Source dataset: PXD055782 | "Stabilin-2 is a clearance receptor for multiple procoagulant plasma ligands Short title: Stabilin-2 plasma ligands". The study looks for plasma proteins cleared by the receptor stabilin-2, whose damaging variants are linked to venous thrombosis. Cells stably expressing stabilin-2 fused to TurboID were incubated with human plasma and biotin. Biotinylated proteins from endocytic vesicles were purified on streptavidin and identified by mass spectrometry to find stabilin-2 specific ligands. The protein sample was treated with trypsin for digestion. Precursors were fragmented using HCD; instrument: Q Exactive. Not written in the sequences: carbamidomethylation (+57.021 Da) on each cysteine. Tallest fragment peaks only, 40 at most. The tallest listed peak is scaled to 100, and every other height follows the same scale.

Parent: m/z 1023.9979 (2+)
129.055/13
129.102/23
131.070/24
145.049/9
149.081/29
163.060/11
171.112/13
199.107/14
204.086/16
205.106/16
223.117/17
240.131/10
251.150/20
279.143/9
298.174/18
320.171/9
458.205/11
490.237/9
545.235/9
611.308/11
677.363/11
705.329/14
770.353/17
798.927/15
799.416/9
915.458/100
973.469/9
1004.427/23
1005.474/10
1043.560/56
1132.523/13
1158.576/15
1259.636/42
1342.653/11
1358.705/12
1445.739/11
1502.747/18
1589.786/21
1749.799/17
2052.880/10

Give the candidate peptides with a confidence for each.
1. TPVCSGSVTDKPLSQGNSGR (99%)

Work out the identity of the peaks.
171.11 is a2+, 199.11 is b2+, 298.17 is b3+, 458.21 is b4+, 490.24 is y5+, 545.24 is b5+, 705.33 is y7+, 770.35 is b8-H2O+, 915.46 is y9+, 973.47 is y19++, 1004.43 is b10+, 1043.56 is y10+, 1132.52 is b11+, 1158.58 is y11+, 1259.64 is y12+, 1342.65 is b13+, 1358.71 is y13+, 1445.74 is y14+, 1502.75 is y15+, 1589.79 is y16+, 1749.80 is y17+

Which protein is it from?
SPARC-related modular calcium-binding protein 1 (SMOC1, Q9H4F8), residues 155 to 174.

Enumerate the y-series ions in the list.
y5, y7, y9, y10, y11, y12, y13, y14, y15, y16, y17 and y19.

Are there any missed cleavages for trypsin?
Missed sites: 0.